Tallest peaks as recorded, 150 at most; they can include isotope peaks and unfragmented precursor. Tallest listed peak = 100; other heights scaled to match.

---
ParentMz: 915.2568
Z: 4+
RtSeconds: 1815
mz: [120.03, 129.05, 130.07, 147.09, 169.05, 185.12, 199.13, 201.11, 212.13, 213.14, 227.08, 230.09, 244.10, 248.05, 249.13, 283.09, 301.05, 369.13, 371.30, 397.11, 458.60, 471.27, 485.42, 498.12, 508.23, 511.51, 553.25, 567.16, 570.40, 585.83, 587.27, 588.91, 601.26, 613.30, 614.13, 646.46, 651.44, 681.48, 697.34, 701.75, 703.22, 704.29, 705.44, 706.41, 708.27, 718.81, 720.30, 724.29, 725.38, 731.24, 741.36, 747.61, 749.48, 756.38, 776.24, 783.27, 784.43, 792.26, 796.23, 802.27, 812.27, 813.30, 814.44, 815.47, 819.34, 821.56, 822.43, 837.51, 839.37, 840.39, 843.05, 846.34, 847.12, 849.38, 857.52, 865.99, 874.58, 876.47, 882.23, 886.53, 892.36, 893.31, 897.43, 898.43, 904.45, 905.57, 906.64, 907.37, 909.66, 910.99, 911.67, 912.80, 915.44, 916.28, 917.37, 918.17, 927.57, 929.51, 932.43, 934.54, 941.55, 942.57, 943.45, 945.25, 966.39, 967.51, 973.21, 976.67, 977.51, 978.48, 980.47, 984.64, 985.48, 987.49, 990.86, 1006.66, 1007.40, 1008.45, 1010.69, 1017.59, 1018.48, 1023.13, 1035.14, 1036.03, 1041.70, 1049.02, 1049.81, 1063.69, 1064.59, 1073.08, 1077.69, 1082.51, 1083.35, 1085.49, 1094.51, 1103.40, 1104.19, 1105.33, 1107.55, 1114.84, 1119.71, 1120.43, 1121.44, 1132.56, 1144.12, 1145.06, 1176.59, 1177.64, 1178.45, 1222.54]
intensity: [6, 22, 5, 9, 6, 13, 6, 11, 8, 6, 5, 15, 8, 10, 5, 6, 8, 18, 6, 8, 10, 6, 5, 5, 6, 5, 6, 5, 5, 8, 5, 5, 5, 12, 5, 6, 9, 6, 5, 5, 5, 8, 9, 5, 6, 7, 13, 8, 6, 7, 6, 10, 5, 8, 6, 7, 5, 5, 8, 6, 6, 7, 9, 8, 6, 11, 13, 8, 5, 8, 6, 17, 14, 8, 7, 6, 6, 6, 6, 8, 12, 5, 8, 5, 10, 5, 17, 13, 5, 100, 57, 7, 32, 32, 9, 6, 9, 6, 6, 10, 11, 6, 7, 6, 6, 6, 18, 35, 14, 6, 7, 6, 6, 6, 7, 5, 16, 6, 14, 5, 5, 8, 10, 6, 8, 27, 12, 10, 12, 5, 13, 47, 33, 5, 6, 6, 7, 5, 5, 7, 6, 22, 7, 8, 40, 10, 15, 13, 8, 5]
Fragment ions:
| m/z | ion |
|---|---|
| 147.09 | y1 |
| 248.05 | y2 |
| 508.23 | y4 |
| 704.29 | y6 |
| 1176.59 | y10 |
| 976.67 | y17++ |
| 814.44 | y21+++ |
| 892.36 | y23+++ |
| 973.21 | y25+++ |
| 1010.69 | y26+++ |
| 1082.51 | y28+++ |
| 1144.12 | y30+++ |
| 230.09 | b2 |
| 301.05 | b3 |
| 984.64 | b9 |
| 129.05 | y1-H2O |
| 212.13 | b2-H2O |
| 1063.69 | b19-H2O++ |
| 724.29 | b13++ or b7-H2O |
| 910.99 | precursor-H2O++++ |
| 120.03 | F immonium |
Best match: QTAITNLIEHPTQMKPPNEPLKPVYLPVFLTK
Confidence: confident, 98%
PTMs: none
Formula: C170H273N41O46S
Monoisotopic mass: 3657.0004 Da
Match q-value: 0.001
Source protein: Precursor RNA processing 3, isoform A (Prp3, Q9VW52)
Location: 331-362
Organism: Drosophila melanogaster
Stretches of unproven order: Q1-T2, T5-N6, I8-E9, H10-P11, T12-K15, P16-K22, P23-L26, P27-V28, F29-L30

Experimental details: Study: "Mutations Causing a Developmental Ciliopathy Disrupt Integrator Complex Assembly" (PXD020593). The study's record names Drosophila melanogaster and Homo sapiens. Sample details: strain: S2. For digestion, trypsin was used. MS used: Orbitrap Fusion. MS2 resolution: low (0.5 m/z tolerance).